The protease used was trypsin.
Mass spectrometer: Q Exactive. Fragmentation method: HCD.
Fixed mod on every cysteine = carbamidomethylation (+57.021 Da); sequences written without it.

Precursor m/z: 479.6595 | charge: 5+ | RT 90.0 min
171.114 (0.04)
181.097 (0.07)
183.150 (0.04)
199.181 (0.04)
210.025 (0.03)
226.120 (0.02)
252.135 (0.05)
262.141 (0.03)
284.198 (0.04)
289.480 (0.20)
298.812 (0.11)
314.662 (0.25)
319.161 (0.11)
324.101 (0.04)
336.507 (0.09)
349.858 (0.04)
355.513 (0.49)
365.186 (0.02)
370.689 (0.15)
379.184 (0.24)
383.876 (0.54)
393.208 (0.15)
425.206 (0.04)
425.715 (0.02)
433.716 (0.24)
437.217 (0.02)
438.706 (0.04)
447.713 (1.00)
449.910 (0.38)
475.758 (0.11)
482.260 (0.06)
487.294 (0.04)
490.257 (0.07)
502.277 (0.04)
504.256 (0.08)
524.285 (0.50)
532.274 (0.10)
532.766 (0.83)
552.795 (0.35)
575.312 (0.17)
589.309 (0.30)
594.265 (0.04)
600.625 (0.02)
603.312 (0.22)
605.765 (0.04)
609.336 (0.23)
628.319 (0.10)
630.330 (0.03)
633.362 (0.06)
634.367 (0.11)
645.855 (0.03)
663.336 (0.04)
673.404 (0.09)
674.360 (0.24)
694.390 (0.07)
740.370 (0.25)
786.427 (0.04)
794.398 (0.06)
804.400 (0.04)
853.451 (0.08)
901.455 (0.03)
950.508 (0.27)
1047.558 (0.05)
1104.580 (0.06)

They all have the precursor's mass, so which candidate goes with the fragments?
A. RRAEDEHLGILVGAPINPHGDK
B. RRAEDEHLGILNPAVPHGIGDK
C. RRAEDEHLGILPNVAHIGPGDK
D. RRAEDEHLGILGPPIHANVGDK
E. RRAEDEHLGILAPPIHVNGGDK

Which one? D, RRAEDEHLGILGPPIHANVGDK.

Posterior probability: 99%
Assignments: 171.114 int. LG, 252.135 int. GPP, 262.141 y2, 284.198 int. LGI, 298.812 b7 3+, 314.662 b5 2+, 319.161 y3, 336.507 b8 3+, 349.858 y10 3+, 355.513 b9 3+, 370.689 y7 2+, 379.184 b6 2+, 393.208 b10 3+, 437.217 int. EHLG, 438.706 b7-H2O 2+, 447.713 b7 2+, 449.910 b12 3+, 475.758 y9 2+, 482.260 b13 3+, 504.256 b8 2+, 524.285 y10 2+, 532.274 y5, 532.766 b9 2+, 552.795 y11 2+, 589.309 b10 2+, 603.312 y6, 609.336 y12 2+, 628.319 b5, 645.855 b11 2+, 674.360 b12 2+, 694.390 y14 2+, 740.370 y7, 853.451 y8, 950.508 y9, 1047.558 y10, 1104.580 y11